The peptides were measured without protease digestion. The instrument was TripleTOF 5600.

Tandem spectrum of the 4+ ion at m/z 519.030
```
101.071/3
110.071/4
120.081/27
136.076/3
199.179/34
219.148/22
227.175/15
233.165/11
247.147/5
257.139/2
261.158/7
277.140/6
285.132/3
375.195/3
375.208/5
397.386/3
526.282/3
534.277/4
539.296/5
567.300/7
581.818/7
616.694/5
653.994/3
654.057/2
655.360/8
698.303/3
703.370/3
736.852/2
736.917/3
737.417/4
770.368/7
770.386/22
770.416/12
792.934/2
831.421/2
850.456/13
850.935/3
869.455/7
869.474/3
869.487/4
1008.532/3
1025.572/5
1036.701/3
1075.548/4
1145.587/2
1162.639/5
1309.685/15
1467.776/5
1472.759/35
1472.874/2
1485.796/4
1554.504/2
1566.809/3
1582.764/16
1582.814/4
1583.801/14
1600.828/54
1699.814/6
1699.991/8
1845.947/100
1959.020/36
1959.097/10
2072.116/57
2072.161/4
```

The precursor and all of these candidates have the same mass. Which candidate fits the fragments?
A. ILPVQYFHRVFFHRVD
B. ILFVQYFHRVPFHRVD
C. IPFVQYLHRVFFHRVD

Candidate B. Ion matches (b and y): 4 for A, 17 for B and 3 for C.

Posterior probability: 99%
Peak labels: imm. Q (101.071), imm. H (110.071), imm. F (120.081), imm. Y (136.076), a2+ (199.179), FV-CO internal (219.148), b2+ (227.175), LF-CO internal (233.165), FV internal (247.147), FH-CO internal (257.139), LF internal (261.158), FH internal (285.132), FVQ internal (375.208), y4+ (526.282), y12+++ (534.277), y13+++ (567.300), y9++ (581.818), y15+++ (653.994), y10++ (655.360), y11++ (736.852), y6+ (770.386), y13++ (850.456), y7+ (869.455), y8-NH3+ (1008.532), y8+ (1025.572), y9-NH3+ (1145.587), y9+ (1162.639), y10+ (1309.685), y11+ (1472.759), y12-H2O+ (1582.814), y12-NH3+ (1583.801), y12+ (1600.828), y13+ (1699.814)